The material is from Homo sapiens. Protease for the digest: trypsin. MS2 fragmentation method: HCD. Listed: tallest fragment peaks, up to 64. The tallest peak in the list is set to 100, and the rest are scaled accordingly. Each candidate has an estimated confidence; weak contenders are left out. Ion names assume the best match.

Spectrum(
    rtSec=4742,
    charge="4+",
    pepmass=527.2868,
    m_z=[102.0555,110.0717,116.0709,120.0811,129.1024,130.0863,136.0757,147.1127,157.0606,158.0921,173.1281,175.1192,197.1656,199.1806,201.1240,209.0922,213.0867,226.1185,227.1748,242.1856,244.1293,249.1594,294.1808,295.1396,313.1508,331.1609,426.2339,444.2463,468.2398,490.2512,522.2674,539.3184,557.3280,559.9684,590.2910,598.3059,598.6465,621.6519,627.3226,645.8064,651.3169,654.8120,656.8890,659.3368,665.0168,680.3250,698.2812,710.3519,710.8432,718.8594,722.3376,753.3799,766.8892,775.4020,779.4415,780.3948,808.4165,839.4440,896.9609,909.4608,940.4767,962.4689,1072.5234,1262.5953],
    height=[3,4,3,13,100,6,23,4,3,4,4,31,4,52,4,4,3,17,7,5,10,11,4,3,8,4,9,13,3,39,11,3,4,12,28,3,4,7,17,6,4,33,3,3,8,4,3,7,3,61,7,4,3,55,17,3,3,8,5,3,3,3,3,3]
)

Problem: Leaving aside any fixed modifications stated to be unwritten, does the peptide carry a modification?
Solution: No, none to report.

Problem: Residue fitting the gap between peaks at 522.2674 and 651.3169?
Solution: The distance between the peaks is 129.0495, which fits the residue mass of glutamate (E), 129.0426.

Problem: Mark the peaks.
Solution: 175.1192 [y1], 522.2674 [y4], 651.3169 [y5], 722.3376 [y6], 490.2512 [y8^2], 590.2910 [y10^2], 654.8120 [y11^2], 718.8594 [y12^2], 775.4020 [y13^2], 839.4440 [y14^2], 559.9684 [y14^3], 896.9609 [y15^2], 598.3059 [y15^3], 940.4767 [y16^2], 627.3226 [y16^3], 665.0168 [y17^3], 227.1748 [b2], 557.3280 [b5], 158.0921 [y1-NH3], 962.4689 [y8-NH3], 645.8064 [y11-H2O^2], 710.3519 [y12-NH3^2], 766.8892 [y13-NH3^2], 539.3184 [b5-H2O], 199.1806 [a2], 173.1281 [internal LS-CO], 201.1240 [internal LS], 242.1856 [internal KL], 244.1293 [internal DK], 313.1508 [internal SDK-H2O], 331.1609 [internal SDK], 444.2463 [internal LSDK], 102.0555 [Imm-E], 120.0811 [Imm-F]

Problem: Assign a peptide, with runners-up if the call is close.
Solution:
- LLSDKLKEAETRAEFAER	99%
Likely also present: IIIDKEYYYTKEEQFK, 4+, precursor 528.27. Ions: 147.1127 [y1], 294.1808 [y2], 680.3250 [y5], 808.4165 [y6], 909.4608 [y7], 1072.5234 [y8]